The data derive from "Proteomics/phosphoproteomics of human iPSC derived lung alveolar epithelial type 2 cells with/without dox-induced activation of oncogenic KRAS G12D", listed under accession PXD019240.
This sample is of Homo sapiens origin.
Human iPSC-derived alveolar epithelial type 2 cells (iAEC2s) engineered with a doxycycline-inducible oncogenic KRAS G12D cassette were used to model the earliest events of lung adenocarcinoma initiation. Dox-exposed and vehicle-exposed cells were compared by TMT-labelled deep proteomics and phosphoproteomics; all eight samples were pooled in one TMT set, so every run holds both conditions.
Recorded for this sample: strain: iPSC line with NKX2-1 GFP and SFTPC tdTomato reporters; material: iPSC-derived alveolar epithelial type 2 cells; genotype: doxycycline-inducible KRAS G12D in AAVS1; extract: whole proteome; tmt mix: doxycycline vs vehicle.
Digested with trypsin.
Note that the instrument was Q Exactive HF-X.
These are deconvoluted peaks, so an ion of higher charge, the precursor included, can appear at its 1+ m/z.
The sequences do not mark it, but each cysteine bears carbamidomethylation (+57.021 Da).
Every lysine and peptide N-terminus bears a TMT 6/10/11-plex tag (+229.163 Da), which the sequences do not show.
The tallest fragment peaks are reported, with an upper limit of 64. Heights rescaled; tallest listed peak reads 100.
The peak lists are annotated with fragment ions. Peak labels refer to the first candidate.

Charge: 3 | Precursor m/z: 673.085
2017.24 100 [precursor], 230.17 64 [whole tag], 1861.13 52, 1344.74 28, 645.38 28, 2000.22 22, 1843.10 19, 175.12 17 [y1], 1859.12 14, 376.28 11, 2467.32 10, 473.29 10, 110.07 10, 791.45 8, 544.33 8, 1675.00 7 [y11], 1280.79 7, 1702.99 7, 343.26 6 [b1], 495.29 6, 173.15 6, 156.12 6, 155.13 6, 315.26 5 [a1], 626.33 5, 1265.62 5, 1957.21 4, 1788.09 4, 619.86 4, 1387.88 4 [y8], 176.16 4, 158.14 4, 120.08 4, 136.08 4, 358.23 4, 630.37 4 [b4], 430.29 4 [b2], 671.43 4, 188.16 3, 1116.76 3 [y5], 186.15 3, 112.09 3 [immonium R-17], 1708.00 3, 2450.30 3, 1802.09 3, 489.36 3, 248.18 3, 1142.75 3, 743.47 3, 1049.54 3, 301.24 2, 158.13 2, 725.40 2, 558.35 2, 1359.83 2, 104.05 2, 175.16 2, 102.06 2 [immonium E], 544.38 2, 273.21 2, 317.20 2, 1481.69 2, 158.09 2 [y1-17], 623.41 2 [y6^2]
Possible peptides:
  LSAEAAEKLKNR 90%
Share of listed intensity explained: 39% | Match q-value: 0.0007 | Protein: DNA replication licensing factor MCM5 (MCM5, P33992) | Protein positions: 574-585 | Taxon: Homo sapiens | Order not shown by the fragments: A3-E4, K8-N11